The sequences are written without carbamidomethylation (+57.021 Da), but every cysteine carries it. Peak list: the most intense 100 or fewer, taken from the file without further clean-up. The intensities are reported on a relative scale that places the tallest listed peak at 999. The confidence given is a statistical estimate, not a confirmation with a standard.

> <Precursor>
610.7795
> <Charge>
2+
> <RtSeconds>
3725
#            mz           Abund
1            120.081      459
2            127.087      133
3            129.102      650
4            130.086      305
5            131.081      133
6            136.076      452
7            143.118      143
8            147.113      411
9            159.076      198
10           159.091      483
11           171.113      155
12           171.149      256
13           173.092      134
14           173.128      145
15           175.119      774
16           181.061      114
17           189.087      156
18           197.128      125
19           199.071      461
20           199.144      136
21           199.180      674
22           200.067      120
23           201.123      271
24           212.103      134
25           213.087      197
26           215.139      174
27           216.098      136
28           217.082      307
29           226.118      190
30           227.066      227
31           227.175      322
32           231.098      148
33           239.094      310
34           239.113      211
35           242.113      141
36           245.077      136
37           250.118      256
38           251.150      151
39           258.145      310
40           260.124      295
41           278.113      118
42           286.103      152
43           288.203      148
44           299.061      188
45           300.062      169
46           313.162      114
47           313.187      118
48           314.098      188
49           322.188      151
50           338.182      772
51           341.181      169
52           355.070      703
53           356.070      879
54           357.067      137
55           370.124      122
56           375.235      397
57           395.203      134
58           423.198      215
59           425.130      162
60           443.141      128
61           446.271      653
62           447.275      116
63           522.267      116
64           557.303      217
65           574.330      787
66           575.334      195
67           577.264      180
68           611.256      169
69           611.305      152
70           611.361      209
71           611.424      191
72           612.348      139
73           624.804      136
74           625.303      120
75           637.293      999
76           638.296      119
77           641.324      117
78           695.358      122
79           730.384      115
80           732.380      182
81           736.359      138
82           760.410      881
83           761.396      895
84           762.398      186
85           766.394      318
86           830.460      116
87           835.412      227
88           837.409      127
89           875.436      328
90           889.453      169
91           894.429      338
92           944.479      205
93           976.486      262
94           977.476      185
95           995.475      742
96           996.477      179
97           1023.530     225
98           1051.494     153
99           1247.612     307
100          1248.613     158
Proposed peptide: EDSEWQASLR
Confidence: 99%
Modified residues: none | Chemical formula: C51H77N15O20 | Calculated mass: 1219.5469 Da | Error: -2.0 ppm | Explained intensity: 23% | Protein match: SH2 domain-containing protein 4A (SH2D4A, Q9H788) | Organism: Homo sapiens | Observed mass: 1219.544 Da
Fragment assignments: 760.410 -> y6; 574.330 -> y5; 175.119 -> y1; 446.271 -> y4; 159.091 -> imm W; 375.235 -> y3; 217.082 -> a2; 976.486 -> y8; 227.066 -> b2-H2O; 557.303 -> y5-NH3; 575.334 -> y5 iso1; 314.098 -> b3-H2O; 889.453 -> y7; 288.203 -> y2; 245.077 -> b2; 443.141 -> b4-H2O; 447.275 -> y4 iso1

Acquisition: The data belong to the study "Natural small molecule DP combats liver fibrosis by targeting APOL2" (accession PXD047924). The analysed material came from Homo sapiens. The protein sample was treated with trypsin for digestion. Recorded with HCD fragmentation (instrument: Q Exactive).